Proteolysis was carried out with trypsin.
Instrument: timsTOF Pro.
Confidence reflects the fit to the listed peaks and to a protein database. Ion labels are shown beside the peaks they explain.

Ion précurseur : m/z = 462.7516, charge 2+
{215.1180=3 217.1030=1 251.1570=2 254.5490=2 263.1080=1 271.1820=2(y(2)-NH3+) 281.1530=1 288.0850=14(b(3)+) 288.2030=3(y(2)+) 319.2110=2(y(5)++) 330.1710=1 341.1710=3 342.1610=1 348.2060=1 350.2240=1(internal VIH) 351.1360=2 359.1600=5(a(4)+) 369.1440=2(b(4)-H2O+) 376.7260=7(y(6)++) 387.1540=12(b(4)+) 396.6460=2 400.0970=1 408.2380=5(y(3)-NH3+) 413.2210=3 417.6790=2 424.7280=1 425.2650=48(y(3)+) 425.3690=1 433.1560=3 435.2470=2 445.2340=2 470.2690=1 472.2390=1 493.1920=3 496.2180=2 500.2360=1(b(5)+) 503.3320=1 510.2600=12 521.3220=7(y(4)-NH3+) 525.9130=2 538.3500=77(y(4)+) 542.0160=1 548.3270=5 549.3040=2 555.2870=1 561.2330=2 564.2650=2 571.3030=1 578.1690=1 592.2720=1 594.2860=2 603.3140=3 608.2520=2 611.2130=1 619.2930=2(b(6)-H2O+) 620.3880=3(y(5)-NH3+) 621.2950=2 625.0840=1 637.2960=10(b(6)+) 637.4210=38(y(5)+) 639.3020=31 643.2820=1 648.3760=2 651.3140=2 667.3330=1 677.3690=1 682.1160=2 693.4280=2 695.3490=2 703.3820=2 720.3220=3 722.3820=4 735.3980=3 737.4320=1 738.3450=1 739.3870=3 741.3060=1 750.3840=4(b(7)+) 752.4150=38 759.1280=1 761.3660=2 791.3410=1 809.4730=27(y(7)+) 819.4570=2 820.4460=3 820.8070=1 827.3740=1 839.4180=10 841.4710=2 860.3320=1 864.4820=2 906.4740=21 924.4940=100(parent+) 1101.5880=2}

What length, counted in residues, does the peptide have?
It has 8 residues.

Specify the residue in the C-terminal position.
The residue is arginine (R).

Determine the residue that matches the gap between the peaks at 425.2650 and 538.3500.
The gap is 113.0850, which matches leucine or isoleucine (L/I), residue mass 113.0841.

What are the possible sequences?
DGDVIHIR
Confidence in the match: 0.99
Lower-ranked matches: none